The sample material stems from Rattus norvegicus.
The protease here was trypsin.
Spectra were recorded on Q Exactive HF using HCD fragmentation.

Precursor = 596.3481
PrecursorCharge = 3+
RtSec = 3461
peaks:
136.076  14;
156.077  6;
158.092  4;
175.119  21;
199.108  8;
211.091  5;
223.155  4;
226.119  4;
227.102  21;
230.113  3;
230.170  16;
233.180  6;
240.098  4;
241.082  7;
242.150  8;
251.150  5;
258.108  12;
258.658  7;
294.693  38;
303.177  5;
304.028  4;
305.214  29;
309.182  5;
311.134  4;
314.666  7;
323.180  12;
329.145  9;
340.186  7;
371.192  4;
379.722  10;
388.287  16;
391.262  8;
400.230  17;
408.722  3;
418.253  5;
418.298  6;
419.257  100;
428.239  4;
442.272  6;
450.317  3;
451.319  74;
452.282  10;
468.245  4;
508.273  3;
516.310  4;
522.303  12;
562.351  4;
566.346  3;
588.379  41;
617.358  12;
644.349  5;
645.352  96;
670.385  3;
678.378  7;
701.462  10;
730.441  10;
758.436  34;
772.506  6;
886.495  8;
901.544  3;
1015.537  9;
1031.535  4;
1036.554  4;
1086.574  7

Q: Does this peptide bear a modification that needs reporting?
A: Yes. Mods: a TMTpro tag on the N-terminus and a TMTpro tag on K10.

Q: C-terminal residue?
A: It is lysine (K).

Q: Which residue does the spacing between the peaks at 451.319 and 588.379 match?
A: Subtraction gives 137.060, which matches the residue mass of histidine (H) (137.059).

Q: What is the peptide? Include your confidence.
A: (tmtpro)-NPEIQEALHK(tmtpro)
Confidence: almost certain, 99%

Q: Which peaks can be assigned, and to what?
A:
ion	m/z
y1 +K(tmtpro)	451.32
y2 +H	588.38
y2^2	294.69
y3 +L	701.46
y4 +A	772.51
y5 +E	901.54
b1 +(tmtpro)-N	419.26
b2 +P	516.31
b3 +E	645.35
b4 +I	758.44
b5 +Q	886.50
b6 +E	1015.54
b7 +A	1086.57
y5-18^2	442.27
a1	391.26
a3	617.36
a4	730.44
int. PE-28	199.11
int. LH-28	223.16
int. PE	227.10
int. QE-28	230.11
int. QE-18	240.10
int. IQ	242.15
int. LH	251.15
int. QE	258.11
int. QEA-18	311.13
int. QEA	329.15
int. PEI	340.19
int. EIQ	371.19
int. PEIQ	468.25
tag ion	305.21

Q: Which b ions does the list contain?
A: b1, b2, b3, b4, b5, b6 and b7.

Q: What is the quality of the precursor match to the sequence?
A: Theory gives m/z 596.3484; the error is then -0.5 ppm.